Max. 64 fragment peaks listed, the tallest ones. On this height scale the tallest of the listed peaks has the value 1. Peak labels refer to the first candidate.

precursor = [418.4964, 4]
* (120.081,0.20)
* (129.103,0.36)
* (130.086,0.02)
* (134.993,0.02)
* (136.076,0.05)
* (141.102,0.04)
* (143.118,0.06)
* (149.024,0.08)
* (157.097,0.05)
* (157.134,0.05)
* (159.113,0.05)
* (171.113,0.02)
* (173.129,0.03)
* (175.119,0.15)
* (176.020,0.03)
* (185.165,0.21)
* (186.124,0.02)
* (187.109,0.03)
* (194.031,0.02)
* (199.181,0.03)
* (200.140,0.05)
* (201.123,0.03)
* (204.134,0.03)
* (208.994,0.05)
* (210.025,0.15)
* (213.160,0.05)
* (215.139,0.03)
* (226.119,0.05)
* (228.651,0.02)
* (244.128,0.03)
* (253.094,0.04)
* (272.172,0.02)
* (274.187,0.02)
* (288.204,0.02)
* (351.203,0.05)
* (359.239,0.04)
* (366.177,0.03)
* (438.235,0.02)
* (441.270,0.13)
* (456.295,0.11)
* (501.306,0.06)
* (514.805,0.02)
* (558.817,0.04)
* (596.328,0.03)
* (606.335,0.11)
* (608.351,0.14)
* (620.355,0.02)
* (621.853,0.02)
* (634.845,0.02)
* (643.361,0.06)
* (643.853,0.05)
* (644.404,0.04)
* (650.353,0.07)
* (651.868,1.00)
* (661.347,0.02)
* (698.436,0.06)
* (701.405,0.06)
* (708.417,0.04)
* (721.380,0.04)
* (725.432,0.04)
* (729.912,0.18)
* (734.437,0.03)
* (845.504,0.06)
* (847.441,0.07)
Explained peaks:
m/z 175.119: y1 +R
m/z 288.204: y2 +L
m/z 359.239: y3 +A
m/z 456.295: y4 +P
m/z 228.651: y4²⁺
m/z 698.436: y6 +GK[+57.0215]
m/z 845.504: y7 +F
m/z 501.306: y8²⁺ +R
m/z 558.817: y9²⁺ +D
m/z 651.868: y11²⁺ +SV
m/z 701.405: y12²⁺ +V
m/z 351.203: y12⁴⁺
m/z 729.912: y13²⁺ +G
m/z 213.160: b2 +LV
m/z 608.351: b11²⁺
m/z 643.361: y11-NH3²⁺
m/z 185.165: a2
m/z 129.103: internal-VG-CO
m/z 157.097: internal-VG
m/z 159.113: internal-VS-CO
m/z 187.109: internal-VS
m/z 226.119: internal-GVS-H2O
m/z 244.128: internal-GVS
m/z 120.081: immonium F
Proposed peptides: {"LVGVSVDRFGK[+57.0215]PALR": "75%", "other": "25%"}
Precursor neutral mass: 1669.956 Da

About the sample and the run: Enzyme: trypsin. Precursors were fragmented using HCD; instrument: Q Exactive HF.